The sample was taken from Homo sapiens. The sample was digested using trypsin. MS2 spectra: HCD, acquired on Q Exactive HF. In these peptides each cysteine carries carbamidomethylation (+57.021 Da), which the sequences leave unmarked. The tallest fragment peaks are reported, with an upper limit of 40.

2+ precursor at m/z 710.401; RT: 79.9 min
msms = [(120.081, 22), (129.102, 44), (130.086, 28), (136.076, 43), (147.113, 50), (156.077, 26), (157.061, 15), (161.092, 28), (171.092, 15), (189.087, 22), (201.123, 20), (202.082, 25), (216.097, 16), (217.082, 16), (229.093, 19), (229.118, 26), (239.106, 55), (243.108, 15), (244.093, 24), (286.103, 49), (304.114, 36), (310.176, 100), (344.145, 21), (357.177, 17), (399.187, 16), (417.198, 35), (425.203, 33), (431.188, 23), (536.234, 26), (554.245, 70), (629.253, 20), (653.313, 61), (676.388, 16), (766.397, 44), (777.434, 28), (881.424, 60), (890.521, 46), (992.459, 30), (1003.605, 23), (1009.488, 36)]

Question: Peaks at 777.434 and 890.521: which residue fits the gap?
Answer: The separation is 113.087, consistent with leucine or isoleucine (L/I) at residue mass 113.084.

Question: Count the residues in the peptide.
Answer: Residue count: 13.

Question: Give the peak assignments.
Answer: y1+ = 147.113, b3-H2O+ = 286.103, y8+ = 890.521, y1-H2O+ = 129.102, b3+ = 304.114, b4+ = 417.198, y7+ = 777.434, y1-NH3+ = 130.086, y9+ = 1003.605, b4-H2O+ = 399.187, y6+ = 676.388, b2-H2O+ = 157.061

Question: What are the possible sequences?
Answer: SSELIITDSITLK
How sure: 99%
Probable co-eluting peptide: TSQNSELNNMQDLVEDYK (3+), giving b2+ = 189.087, y2+ = 310.176, y3+ = 425.203, b4+ = 431.188, y4+ = 554.245, y5+ = 653.313, y6+ = 766.397, y7+ = 881.424, y8+ = 1009.488